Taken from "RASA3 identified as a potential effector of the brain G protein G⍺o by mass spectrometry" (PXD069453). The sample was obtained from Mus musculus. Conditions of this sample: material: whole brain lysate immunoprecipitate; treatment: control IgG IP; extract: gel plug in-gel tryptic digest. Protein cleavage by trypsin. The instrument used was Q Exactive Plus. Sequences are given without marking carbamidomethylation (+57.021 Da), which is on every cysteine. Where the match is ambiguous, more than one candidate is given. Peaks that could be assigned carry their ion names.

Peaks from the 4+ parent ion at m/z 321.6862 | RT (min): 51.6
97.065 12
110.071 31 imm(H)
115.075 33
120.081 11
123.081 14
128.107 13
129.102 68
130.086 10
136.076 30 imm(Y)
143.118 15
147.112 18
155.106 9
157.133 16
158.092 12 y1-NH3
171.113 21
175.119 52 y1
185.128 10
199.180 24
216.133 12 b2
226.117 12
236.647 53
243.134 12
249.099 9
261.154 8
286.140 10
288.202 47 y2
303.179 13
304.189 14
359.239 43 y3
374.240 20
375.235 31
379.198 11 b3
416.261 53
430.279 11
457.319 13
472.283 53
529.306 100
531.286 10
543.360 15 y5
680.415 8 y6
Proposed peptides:
1. SKYPQHALALR: 0.99
Modifications: none; Theoretical neutral mass: 1282.7146 Da; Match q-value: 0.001; Protein's organism: Mus musculus; Stretches of unproven order: S1-K2, P4-Q5, A7-L8